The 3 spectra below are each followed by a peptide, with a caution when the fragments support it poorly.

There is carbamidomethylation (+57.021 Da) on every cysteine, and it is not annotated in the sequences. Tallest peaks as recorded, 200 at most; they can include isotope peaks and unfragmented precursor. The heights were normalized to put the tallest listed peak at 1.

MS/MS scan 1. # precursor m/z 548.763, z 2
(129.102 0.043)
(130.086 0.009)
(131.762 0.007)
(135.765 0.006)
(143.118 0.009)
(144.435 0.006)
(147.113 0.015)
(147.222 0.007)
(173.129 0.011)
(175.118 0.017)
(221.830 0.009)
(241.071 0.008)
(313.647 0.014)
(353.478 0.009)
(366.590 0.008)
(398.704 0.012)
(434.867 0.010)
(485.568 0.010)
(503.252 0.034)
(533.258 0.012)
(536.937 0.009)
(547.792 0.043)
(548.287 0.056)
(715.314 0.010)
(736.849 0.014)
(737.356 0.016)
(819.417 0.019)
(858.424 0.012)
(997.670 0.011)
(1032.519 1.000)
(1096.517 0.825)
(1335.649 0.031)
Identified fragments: no ion series assigned
Match: no peptide assigned

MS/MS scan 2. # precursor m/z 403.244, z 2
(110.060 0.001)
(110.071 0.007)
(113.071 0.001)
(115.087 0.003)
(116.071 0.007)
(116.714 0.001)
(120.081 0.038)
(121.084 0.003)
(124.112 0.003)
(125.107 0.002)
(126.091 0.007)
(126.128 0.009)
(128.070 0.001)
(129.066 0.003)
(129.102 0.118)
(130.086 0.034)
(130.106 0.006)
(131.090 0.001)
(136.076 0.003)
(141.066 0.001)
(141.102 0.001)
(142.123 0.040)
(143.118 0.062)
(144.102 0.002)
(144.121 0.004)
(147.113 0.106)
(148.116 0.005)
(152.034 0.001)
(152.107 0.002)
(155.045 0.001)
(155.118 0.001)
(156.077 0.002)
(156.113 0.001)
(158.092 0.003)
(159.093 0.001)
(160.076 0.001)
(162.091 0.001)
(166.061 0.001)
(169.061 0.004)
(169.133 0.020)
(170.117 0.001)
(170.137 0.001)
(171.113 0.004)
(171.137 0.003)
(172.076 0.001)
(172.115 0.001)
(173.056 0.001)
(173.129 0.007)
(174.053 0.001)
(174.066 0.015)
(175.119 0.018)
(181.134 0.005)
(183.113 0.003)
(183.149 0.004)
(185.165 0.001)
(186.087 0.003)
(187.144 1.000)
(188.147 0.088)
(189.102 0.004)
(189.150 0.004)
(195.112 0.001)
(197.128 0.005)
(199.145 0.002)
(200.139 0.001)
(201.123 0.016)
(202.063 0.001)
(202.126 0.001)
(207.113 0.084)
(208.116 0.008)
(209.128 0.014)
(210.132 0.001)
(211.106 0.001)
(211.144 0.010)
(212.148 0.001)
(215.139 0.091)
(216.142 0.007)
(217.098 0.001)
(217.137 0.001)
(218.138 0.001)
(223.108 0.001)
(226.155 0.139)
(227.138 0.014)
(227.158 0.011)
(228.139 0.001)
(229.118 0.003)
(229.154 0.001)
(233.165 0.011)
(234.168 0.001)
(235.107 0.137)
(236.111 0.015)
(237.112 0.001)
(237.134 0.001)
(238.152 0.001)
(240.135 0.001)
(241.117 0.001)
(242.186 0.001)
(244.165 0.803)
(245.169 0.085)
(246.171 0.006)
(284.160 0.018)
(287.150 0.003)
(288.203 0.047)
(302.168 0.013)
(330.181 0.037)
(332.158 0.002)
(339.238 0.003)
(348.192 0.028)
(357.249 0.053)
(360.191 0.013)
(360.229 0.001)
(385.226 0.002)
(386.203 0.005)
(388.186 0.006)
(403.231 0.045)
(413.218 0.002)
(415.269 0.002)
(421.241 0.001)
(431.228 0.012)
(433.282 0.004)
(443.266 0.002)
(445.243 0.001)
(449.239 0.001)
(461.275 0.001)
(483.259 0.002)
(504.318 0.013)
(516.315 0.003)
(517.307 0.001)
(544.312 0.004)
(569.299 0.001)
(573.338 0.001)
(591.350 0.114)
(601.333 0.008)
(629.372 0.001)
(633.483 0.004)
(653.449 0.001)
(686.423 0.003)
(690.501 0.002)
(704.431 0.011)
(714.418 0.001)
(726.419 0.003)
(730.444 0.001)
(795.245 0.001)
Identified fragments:
F immonium: 120.081
F immonium isotope: 121.084
y1-H2O: 129.102
y1-NH3: 130.086
y1-H2O isotope: 130.106
y1-NH3 isotope: 131.090
y1: 147.113
y1 isotope: 148.116
LS-CO internal: 173.129
LS-H2O internal: 183.113
IP-CO internal: 183.149
a2: 187.144
a2 isotope: 188.147
a2 2nd isotope: 189.150
b2-H2O: 197.128
LS internal: 201.123
LS internal isotope: 202.126
SF-CO internal: 207.113
SF-CO internal isotope: 208.116
IP internal: 211.144
IP internal isotope: 212.148
b2: 215.139
b2 isotope: 216.142
SF-H2O internal: 217.098
y2-H2O: 226.155
y2-NH3: 227.138
y2-H2O isotope: 227.158
y2-NH3 isotope: 228.139
SF internal: 235.107
SF internal isotope: 236.111
SF internal 2nd isotope: 237.112
y2: 244.165
y2 isotope: 245.169
y2 2nd isotope: 246.171
b3-H2O: 284.160
b3: 302.168
LSF-H2O internal: 330.181
y3-H2O: 339.238
LSF internal: 348.192
y3: 357.249
a4: 421.241
b4-H2O: 431.228
SFIP internal: 445.243
b4: 449.239
LSFI internal: 461.275
y4: 504.318
b5-H2O: 544.312
y5-H2O: 573.338
y5: 591.350
y6-H2O: 686.423
y6: 704.431
Match: TLSFIPK
Reliability: 95%
Order taken from the database: none

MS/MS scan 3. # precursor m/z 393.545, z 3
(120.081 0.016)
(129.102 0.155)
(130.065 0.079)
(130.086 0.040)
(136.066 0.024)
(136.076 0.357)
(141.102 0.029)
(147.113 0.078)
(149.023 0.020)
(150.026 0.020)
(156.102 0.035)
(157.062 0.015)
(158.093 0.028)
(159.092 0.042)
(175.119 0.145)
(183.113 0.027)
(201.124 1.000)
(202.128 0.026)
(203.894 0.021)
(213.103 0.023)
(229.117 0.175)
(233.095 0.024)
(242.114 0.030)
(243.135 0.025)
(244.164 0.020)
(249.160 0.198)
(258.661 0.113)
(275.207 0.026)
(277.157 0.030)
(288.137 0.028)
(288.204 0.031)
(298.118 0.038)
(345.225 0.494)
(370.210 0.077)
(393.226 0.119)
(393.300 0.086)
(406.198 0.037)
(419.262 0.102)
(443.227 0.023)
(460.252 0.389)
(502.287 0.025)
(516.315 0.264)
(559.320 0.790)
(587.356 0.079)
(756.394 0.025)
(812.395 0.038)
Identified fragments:
y1-H2O: 129.102
y1-NH3: 130.086
Y immonium: 136.076
y1: 147.113
W immonium: 159.092
PGS internal: 242.114
a2: 249.160
y5++: 258.661
y2: 275.207
b2: 277.157
PGSK internal: 370.210
b3: 406.198
y4: 419.262
y8-NH3++: 443.227
y5: 516.315
y6: 587.356
y7-NH3: 756.394
Match: YLEWAPGSKK
Reliability: 98%
Order taken from the database: Y1-L2, G7-S8

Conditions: Species in the dataset: Spodoptera frugiperda and Trichoplusia ni. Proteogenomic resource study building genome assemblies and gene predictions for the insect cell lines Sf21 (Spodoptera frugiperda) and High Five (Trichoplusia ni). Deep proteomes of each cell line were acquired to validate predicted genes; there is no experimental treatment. Protein digestion was performed with trypsin. Fragments with a clear isotope pattern were recalculated as singly charged ions.